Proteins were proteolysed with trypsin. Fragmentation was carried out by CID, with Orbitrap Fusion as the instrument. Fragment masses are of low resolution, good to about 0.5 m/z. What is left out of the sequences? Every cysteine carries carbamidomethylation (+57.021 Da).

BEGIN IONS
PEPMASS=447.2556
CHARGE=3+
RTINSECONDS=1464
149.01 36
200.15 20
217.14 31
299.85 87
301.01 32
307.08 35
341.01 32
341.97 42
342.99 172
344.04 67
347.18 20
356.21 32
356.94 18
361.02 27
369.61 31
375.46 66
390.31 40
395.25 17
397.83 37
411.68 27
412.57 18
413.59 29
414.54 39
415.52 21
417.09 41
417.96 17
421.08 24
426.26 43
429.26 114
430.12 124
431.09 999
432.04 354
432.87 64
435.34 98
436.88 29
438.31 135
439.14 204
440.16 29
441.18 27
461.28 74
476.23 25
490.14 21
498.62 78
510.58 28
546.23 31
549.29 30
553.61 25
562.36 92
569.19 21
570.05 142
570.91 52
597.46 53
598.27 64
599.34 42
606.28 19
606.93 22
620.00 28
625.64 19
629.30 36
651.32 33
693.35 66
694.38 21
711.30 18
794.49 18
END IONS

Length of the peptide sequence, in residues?
13 residues.

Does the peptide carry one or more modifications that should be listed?
No modifications to list.

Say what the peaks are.
390.31 is y4; 461.28 is y5; 598.27 is y6; 299.85 is y6++; 562.36 is y11++; 620.00 is y12++; 217.14 is b2; 629.30 is b6; 431.09 is b8-H2O++ or a4

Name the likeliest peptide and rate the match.
TDKNGIIHASVGK, 0.99

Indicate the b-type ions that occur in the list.
b2 and b6.

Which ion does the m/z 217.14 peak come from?
The signal at m/z 217.14 corresponds to b2, namely the first 2 residues (TD), charge 1+.

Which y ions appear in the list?
y4, y5, y6, y11 and y12.